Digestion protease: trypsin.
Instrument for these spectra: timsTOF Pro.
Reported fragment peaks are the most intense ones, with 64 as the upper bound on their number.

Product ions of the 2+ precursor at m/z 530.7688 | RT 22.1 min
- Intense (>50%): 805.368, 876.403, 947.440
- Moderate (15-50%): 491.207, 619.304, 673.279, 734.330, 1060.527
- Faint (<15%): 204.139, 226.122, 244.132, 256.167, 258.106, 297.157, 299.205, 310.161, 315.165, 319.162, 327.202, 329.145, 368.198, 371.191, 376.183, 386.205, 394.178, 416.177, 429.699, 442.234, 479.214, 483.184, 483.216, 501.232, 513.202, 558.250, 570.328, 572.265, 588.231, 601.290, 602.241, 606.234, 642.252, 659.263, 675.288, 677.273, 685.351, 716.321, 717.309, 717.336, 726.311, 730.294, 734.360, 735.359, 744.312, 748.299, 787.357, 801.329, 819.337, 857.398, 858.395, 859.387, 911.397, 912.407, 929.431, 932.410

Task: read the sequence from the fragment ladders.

The uncharged mass of the precursor at m/z 530.7688 (2+) is 1059.523 Da.

y series, read from the C-terminus, starting from water plus a proton (19.018):
y(n) 319.162: +300.144 = a gap, not read here
y(n) 376.183: +57.021 = G
y(n) 491.207: +115.024 = D
y(n) 619.304: +128.097 = K
y(n) 734.330: +115.026 = D
y(n) 805.368: +71.038 = A
y(n) 876.403: +71.035 = A
y(n) 947.440: +71.037 = A
Difference between MH+ and the last y ion: 113.09 = L/I

Series: b; read from: N-terminus; start: a proton (1.007):
b(n) 256.167: +255.160 = tentatively R + V, order unknown
b(n) 327.202: +71.035 = A
b(n) 442.234: +115.032 = D
b(n) 570.328: +128.094 = K
b(n) 685.351: +115.023 = D
b(n) 857.398: +172.047 = tentatively D + G, order unknown
Subtracting water and the last b ion from MH+: 185.12 = tentatively G + K, order unknown

Across the two ladders, b 857.398 to the complement of y 319.162: 115.02 = D

The steps fix LAAADKDGD<185.12>, where a mass stands for residues that they leave open. Read L as L or I.

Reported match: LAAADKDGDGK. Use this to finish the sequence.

The gap of 185.12 is GK, calculated 185.116.
Calculated mass 1059.520 Da; observed 1059.523 Da.

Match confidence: firm
Ions assigned:
y3: 319.162
y4: 376.183
y5: 491.207
y6: 619.304
y6 2+: 310.161
y7: 734.330
y8: 805.368
y9: 876.403
y10: 947.440
b3: 256.167
b4: 327.202
b5: 442.234
b6: 570.328
b7: 685.351
b9: 857.398
y6-H2O: 601.290
y7-H2O: 716.321
y7-NH3: 717.309
y8-H2O: 787.357
y8-H2O 2+: 394.178
y9-H2O: 858.395
y9-NH3: 859.387
y9-H2O 2+: 429.699
y10-H2O: 929.431
a4: 299.205
p: 1060.527
int AAD: 258.106
int ADK: 315.165
int AAAD: 329.145
int AADK: 386.205
int DKDG: 416.177